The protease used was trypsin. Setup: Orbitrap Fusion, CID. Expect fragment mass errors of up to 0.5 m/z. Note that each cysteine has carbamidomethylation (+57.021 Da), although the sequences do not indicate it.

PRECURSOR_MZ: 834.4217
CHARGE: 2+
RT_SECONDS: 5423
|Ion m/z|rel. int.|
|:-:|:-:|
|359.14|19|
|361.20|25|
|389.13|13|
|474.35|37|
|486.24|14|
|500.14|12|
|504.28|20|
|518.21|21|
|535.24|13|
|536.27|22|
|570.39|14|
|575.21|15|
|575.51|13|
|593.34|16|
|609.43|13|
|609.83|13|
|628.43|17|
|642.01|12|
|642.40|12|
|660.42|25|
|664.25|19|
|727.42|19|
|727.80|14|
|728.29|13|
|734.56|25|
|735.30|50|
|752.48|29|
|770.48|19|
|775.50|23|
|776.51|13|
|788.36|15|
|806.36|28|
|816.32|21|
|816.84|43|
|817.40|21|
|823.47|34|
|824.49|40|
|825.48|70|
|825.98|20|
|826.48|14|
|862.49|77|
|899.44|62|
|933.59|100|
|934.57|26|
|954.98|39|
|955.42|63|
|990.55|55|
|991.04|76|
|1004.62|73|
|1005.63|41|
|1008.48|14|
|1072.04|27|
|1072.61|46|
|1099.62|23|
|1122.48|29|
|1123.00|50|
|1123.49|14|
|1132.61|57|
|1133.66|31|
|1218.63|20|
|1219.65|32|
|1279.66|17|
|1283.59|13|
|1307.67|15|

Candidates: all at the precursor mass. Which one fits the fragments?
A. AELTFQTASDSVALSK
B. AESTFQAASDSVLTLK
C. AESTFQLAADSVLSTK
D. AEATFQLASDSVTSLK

(B)
Matched b and y ions per candidate: 3 for A, 17 for B, 7 for C and 2 for D.

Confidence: high, 99%
Peak labels: 361.20 y3+; 389.13 b4+; 474.35 y4+; 518.21 b5-H2O+; 536.27 b5+; 642.40 y6-H2O+; 660.42 y6+; 664.25 b6+; 734.56 y14++; 735.30 b7+; 775.50 y7+; 776.51 y7+ isotope; 788.36 b8-H2O+; 806.36 b8+; 825.48 precursor-H2O++; 862.49 y8+; 933.59 y9+; 934.57 y9+ isotope; 1004.62 y10+; 1005.63 y10+ isotope; 1008.48 b10+; 1132.61 y11+; 1133.66 y11+ isotope; 1279.66 y12+; 1307.67 b13+